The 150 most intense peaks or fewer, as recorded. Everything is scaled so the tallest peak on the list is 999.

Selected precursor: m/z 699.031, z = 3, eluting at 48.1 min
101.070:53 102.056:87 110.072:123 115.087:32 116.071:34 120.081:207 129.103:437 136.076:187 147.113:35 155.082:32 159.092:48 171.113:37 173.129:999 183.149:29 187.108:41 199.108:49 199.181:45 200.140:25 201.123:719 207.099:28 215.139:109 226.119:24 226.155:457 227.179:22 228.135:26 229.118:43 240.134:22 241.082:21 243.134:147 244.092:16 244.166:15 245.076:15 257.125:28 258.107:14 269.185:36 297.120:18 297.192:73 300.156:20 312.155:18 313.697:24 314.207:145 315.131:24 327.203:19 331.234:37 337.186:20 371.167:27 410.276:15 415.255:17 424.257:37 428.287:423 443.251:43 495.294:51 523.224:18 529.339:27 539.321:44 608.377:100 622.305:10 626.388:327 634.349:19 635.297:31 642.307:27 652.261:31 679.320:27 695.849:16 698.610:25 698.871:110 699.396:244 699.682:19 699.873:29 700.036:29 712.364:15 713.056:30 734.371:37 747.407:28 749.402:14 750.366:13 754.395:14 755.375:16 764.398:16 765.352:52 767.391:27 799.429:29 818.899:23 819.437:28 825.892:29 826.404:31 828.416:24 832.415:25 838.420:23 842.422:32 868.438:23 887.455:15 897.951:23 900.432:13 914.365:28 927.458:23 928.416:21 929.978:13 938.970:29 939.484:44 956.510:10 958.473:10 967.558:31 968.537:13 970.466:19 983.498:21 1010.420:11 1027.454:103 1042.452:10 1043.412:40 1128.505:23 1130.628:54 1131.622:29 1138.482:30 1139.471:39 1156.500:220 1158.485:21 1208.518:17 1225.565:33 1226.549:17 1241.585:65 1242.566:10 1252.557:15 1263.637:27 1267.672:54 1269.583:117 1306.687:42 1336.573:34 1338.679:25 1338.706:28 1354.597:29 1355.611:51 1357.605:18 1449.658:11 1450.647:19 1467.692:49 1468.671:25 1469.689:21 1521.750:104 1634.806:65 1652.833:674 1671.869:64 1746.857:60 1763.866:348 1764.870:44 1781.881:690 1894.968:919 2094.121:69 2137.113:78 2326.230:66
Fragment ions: 331.234 is y3, 428.287 is y4, 529.339 is y5, 626.388 is y6, 313.697 is y6 2+, 967.558 is y9, 1130.628 is y10, 1267.672 is y11, 634.349 is y11 2+, 1338.706 is y12, 1652.833 is y15, 1781.881 is y16, 1894.968 is y17, 201.123 is b2, 314.207 is b3, 443.251 is b4, 828.416 is b8, 1242.566 is b11, 410.276 is y4-H2O, 608.377 is y6-H2O, 1763.866 is y16-H2O, 825.892 is b15-NH3 2+, 1746.857 is b16-H2O, 173.129 is a2, 415.255 is a4, 171.113 is int. PT-CO, 199.108 is int. PT, 200.140 is int. KA, 215.139 is int. LE-CO, 226.155 is int. PK, 228.135 is int. NL, 243.134 is int. LE, 258.107 is int. QE, 297.120 is int. EGQ-H2O, 297.192 is int. PKA, 300.156 is int. LEG, 315.131 is int. EGQ, 327.203 is int. TPK, 424.257 is int. PTPK, 495.294 is int. PTPKA, 101.070 is imm Q, 102.056 is imm E, 110.072 is imm H, 136.076 is imm Y, 1131.622 is y10 isotope, 1764.870 is y16-H2O isotope
Candidates: {"SLLEGQEAHYNNLPTPKAI": 0.99}
Modifications: none
Calculated mass: 2094.0746 Da
Share of listed intensity explained: 64%
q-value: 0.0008
From protein: Keratin, type I cytoskeletal 19 (Krt19, P19001)
Location: 385-403
Organism: Mus musculus
Neutral mass: 2094.071 Da

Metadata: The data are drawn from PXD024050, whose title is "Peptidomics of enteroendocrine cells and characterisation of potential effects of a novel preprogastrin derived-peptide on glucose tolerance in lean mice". The sample was taken from Mus musculus. Take into account that no protease digestion was applied to these peptides. Analysis was carried out on Q Exactive.